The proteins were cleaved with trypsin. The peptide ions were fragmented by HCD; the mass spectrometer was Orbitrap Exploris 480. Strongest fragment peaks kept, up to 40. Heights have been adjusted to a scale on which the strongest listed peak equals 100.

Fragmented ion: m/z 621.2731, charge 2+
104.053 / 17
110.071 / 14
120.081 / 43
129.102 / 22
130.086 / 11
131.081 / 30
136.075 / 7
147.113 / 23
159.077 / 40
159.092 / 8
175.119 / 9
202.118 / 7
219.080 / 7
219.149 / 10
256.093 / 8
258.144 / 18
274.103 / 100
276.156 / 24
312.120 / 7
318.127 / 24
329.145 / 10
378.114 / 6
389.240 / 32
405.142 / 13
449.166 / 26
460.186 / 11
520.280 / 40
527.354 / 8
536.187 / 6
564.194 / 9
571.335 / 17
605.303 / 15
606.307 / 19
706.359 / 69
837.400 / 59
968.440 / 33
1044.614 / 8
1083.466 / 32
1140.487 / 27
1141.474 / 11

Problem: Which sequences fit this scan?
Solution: TGDMMWMIEK
How sure: 99%
Not ruled out: nothing close

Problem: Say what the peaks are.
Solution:
m/z 104.053: immonium M
m/z 129.102: y1-H2O+
m/z 130.086: y1-NH3+
m/z 131.081: a2+
m/z 147.113: y1+
m/z 159.077: b2+
m/z 159.092: immonium W
m/z 256.093: b3-H2O+
m/z 258.144: y2-H2O+
m/z 274.103: b3+
m/z 276.156: y2+
m/z 318.127: int. MW
m/z 378.114: int. DMM
m/z 389.240: y3+
m/z 405.142: b4+
m/z 449.166: int. MMW
m/z 520.280: y4+
m/z 536.187: b5+
m/z 564.194: int. DMMW
m/z 706.359: y5+
m/z 837.400: y6+
m/z 968.440: y7+
m/z 1083.466: y8+
m/z 1140.487: y9+

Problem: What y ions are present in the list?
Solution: y1, y2, y3, y4, y5, y6, y7, y8 and y9.

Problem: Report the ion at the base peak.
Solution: m/z: 274.103 | Ion: b3+ | Description: the first 3 residues (TGD), charge 1+